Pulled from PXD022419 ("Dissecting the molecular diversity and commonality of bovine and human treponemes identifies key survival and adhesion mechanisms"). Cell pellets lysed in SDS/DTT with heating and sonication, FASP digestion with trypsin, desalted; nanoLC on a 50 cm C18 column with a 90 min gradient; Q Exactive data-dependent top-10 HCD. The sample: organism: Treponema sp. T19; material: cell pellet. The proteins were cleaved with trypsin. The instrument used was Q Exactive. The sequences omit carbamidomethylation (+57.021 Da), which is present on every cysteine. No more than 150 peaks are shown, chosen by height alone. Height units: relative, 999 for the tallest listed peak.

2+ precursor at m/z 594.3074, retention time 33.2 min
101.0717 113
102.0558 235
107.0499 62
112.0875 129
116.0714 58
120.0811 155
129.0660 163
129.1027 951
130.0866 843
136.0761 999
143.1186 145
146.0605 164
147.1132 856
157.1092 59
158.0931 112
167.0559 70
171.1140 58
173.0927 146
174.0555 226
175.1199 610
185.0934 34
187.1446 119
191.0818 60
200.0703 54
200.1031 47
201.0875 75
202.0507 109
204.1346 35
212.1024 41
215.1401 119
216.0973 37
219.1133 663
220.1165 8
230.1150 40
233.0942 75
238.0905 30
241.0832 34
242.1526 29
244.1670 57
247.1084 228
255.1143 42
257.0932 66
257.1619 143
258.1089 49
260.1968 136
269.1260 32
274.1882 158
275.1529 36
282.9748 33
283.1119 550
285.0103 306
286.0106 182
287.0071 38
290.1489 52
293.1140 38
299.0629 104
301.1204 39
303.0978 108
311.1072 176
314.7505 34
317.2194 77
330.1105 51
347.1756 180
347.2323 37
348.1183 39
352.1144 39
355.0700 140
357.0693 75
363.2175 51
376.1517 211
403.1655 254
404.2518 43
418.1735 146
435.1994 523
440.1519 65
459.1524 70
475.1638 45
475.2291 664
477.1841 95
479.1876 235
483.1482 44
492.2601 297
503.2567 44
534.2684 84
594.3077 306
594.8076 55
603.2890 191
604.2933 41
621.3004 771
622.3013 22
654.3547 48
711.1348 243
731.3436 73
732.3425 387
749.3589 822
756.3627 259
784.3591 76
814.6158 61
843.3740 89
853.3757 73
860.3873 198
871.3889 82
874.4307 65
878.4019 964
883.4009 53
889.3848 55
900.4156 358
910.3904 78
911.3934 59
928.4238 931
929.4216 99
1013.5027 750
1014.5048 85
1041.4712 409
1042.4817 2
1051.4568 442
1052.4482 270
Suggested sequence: RYDVSYSGLK
Conf.: 99%
Alternatives: none
Modifications: none
Chemical formula: C53H82N14O17
Monoisotopic mass: 1186.5982 Da
Mass error: +1.7 ppm
Bond coverage: 7 of 9
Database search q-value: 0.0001
Precursor neutral mass: 1186.600 Da
Stretches of unproven order: R1-D3
Interpreted peaks: 136.0761 (imm. Y), 129.1027 (y1-H2O), 928.4238 (b8), 147.1132 (y1), 130.0866 (y1-NH3), 621.3004 (b5), 1013.5027 (y9-H2O), 435.1994 (b3), 594.3077 (prec 2+), 603.2890 (b5-H2O), 418.1735 (b3-NH3), 260.1968 (y2), 112.0875 (imm. R-NH3), 929.4216 (b8 iso1), 1014.5048 (y9-H2O iso1), 534.2684 (b4), 871.3889 (b7), 317.2194 (y3), 784.3591 (b6), 594.8076 (prec 2+ iso1), 404.2518 (y4), 604.2933 (b5-H2O iso1), 275.1529 (y5-H2O 2+), 622.3013 (b5 iso1)